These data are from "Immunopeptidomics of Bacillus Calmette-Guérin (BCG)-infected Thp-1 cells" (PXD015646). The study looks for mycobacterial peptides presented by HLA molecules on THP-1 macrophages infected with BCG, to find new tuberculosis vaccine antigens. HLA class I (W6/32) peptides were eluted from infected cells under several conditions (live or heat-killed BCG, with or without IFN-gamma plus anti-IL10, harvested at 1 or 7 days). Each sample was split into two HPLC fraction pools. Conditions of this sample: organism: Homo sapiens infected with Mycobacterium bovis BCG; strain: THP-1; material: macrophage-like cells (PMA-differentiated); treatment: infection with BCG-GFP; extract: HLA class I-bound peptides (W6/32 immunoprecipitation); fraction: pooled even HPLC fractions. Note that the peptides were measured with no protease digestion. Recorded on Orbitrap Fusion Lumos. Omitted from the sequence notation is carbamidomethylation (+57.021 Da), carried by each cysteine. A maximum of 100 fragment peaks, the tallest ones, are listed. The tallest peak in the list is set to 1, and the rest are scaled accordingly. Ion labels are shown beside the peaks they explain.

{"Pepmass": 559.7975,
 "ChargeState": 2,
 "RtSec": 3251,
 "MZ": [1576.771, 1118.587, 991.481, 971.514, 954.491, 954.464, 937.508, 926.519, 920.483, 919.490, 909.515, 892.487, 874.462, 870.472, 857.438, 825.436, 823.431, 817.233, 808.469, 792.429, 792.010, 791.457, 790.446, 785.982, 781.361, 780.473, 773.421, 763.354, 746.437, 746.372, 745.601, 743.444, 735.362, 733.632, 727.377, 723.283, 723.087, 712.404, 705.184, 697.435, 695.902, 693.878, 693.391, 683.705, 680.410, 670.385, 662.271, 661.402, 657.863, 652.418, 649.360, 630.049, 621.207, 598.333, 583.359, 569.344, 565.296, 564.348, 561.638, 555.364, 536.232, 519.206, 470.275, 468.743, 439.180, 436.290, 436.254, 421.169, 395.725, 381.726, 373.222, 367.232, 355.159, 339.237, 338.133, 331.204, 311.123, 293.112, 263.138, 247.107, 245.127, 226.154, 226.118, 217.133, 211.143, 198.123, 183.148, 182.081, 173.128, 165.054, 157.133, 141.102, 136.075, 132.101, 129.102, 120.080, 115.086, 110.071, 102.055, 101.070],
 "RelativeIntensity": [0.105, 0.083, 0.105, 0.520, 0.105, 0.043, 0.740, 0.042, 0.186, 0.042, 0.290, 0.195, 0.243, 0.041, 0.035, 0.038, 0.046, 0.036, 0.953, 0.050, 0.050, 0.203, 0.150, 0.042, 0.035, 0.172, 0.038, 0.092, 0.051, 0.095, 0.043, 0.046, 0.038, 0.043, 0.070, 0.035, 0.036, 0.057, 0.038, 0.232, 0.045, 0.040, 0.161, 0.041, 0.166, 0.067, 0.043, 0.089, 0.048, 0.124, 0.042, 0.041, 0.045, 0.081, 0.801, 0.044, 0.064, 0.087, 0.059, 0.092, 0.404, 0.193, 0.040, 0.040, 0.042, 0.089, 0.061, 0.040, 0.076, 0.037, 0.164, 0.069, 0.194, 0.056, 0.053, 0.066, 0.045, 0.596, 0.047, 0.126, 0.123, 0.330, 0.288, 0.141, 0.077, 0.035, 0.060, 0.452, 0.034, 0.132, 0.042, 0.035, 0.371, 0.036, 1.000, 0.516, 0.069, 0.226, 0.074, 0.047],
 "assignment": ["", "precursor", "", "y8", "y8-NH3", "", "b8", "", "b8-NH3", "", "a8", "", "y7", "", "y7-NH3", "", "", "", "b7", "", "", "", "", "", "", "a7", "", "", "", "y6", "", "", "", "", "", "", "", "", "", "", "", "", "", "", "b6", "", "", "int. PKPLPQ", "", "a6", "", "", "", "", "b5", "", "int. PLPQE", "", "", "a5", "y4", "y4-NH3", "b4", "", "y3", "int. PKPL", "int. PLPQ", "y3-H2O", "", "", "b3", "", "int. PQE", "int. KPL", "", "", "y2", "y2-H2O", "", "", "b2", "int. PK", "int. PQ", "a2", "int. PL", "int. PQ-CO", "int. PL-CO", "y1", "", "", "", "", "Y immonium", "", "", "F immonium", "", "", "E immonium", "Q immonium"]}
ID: FPKPLPQEY
Confidence in the match: secure
Lower-ranked matches: none in contention
Modifications: none | Molecular formula: C55H79N11O14 | Theoretical neutral mass: 1117.5808 Da | Explained intensity: 65% | Cleavages seen: 8 of 8 | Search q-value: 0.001 | From protein: Leishmanolysin-like peptidase (LMLN, Q96KR4) | Observed mass: 1117.580 Da